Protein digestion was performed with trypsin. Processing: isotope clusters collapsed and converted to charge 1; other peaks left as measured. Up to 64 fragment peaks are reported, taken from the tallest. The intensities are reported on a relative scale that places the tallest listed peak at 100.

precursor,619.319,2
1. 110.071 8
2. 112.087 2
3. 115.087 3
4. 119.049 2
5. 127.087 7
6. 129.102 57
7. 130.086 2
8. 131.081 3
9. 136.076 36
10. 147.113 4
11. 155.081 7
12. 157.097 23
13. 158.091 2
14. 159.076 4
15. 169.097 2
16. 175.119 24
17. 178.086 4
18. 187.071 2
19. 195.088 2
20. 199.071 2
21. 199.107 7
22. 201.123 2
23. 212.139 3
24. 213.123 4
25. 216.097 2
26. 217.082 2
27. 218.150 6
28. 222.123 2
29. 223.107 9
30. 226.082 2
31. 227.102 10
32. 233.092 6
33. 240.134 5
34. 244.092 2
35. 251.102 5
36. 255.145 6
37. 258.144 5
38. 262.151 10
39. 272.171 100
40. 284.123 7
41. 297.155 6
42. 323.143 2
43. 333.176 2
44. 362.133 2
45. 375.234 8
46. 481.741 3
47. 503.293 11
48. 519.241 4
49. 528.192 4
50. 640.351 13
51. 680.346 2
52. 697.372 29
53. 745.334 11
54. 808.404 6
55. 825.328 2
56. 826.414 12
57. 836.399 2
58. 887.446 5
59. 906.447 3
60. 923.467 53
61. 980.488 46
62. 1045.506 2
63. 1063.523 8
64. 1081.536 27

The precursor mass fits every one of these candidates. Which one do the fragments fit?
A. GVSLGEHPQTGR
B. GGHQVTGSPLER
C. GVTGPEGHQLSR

C
b and y ions matched: 5 for A, 2 for B and 13 for C.

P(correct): 0.99
Annotated peaks:
mz,ion
175.119,y1
262.151,y2
375.234,y3
503.293,y4
640.351,y5
697.372,y6
826.414,y7
923.467,y8
980.488,y9
1081.536,y10
157.097,b2
258.144,b3
1063.523,b11
158.091,y1-NH3
680.346,y6-NH3
808.404,y7-H2O
906.447,y8-NH3
481.741,y9-H2O++
240.134,b3-H2O
297.155,b4-H2O
1045.506,b11-H2O
129.102,a2
127.087,int(GP-CO)
131.081,int(TG-CO)
155.081,int(GP)
159.076,int(TG)
187.071,int(EG)
195.088,int(GH)
199.107,int(PE-CO)
201.123,int(VT)
227.102,int(PE)
284.123,int(GPE)
323.143,int(GHQ)
110.071,immonium H
112.087,immonium R-NH3